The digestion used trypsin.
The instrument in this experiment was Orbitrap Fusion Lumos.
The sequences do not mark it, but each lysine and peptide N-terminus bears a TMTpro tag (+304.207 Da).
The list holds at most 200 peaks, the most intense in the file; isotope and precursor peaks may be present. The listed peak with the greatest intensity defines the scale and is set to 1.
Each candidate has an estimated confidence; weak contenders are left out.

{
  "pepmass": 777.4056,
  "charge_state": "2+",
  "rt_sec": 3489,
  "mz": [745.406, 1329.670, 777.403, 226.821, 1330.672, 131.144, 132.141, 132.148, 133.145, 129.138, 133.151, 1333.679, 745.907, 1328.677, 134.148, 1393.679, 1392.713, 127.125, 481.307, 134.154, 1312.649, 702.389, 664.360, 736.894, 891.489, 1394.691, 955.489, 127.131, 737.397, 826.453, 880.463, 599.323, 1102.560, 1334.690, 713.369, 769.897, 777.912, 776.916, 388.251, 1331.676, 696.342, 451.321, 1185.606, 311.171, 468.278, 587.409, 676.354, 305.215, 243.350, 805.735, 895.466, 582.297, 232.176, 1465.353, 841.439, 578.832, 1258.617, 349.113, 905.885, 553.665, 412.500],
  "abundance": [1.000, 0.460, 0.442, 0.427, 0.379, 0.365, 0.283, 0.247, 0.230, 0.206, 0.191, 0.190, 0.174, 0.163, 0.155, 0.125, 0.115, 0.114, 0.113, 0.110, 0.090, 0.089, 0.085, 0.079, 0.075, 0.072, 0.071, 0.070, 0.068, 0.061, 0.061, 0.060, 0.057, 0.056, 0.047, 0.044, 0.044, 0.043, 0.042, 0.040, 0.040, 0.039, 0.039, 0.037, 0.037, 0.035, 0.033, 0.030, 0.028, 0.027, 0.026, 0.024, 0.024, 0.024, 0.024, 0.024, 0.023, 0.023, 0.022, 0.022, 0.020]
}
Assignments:
- 127.125: reporter ion
- 127.131: reporter ion
- 129.138: reporter ion
- 131.144: reporter ion
- 132.141: reporter ion
- 132.148: reporter ion
- 133.145: reporter ion
- 133.151: reporter ion
- 134.148: reporter ion
- 134.154: reporter ion
- 305.215: cleaved tag
- 582.297: y5-NH3
- 599.323: b2
- 664.360: b3-CH4SO
- 696.342: y6-NH3
- 713.369: y6
- 745.406: precursor-CH4SO^2
- 745.907: precursor-CH4SO^2 M+1
- 777.403: precursor^2
- 777.912: precursor^2 M+1
- 826.453: y7
- 841.439: b4
- 891.489: b5-CH4SO
- 955.489: b5
- 1102.560: y9
Rank 1: M[Oxidation]FEINPVNNR
How sure: probable, 90%
Elemental formula: C61[13C]7H109N17[15N]2O20S | Precursor mass error: -1.7 ppm | Cleavages seen: 5 of 9 | Neutral mass: 1552.797 Da